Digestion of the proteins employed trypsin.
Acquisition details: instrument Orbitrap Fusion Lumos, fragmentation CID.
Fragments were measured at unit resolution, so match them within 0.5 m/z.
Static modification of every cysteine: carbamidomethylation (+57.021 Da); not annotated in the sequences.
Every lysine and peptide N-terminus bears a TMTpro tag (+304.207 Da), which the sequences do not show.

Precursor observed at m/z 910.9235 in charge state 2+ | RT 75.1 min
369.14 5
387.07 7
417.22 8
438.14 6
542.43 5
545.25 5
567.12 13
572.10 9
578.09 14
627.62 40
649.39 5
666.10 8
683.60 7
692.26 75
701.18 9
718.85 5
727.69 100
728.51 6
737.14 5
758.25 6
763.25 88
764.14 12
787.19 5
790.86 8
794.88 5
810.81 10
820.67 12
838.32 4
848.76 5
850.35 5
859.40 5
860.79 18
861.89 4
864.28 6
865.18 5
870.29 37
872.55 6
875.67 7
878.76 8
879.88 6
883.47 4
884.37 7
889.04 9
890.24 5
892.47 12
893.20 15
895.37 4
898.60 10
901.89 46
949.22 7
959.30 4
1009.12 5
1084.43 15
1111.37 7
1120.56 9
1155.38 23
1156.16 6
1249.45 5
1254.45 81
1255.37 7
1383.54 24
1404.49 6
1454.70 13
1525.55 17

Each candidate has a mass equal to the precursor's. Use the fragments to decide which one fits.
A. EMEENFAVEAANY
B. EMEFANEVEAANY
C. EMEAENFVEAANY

A

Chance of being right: 0.99
Identified fragments: {"y4": 438.14, "y5": 567.12, "y7": 737.14, "y8": 884.37, "b6": 1084.43, "b7": 1155.38, "b8": 1254.45, "b9": 1383.54, "b10": 1454.70, "b11": 1525.55, "y6 or a3": 666.10, "precursor-H2O²⁺": 901.89, "b8 13C": 1255.37}